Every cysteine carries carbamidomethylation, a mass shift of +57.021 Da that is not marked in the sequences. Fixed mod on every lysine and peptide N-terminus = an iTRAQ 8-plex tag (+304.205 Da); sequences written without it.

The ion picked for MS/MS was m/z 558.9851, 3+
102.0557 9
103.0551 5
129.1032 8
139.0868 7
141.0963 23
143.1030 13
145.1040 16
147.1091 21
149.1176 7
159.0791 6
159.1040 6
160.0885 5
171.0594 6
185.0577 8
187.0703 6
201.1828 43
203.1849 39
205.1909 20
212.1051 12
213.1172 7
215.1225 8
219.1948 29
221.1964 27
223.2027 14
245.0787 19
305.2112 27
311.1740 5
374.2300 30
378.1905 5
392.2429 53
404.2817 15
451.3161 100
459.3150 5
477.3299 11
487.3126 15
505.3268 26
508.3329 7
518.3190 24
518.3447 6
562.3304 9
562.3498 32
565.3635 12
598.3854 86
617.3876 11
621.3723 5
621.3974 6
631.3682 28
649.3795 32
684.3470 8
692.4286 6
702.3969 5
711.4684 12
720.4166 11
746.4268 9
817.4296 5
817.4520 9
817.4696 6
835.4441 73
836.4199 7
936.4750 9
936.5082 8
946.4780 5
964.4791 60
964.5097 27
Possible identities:
- SLGSADELFK (prob. 0.99)
Theoretical neutral mass: 1673.9450 Da; Precursor mass error: -6.9 ppm; Explained intensity: 50%; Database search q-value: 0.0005; Protein's organism: Mus musculus
Identified fragments:
  102.06 Imm-E
  187.07 internal AD
  305.21 whole tag
  392.24 b1
  451.32 y1
  477.33 a2
  487.31 b2-H2O
  505.33 b2
  562.35 b3
  598.39 y2
  631.37 b4-H2O
  649.38 b4
  711.47 y3
  720.42 b5
  817.43 b6-H2O
  835.44 b6
  946.48 b7-H2O
  964.48 b7

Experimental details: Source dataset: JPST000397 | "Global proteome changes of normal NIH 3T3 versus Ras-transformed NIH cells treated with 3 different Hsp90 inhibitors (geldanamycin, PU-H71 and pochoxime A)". This one is from Mus musculus. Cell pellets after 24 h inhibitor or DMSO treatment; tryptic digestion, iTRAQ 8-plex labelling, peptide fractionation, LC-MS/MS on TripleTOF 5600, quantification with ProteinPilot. Experimental condition: material: cultured fibroblast cells; time: 24 h treatment; medium: DMEM with 10% fetal bovine serum; mixed in run: normal NIH-3T3 and Ras-transformed NIH-3T3 cells treated with vehicle (DMSO), geldanamycin, PU-H71 or pochoxime A. enzyme=trypsin. Analysis was carried out on TripleTOF 5600.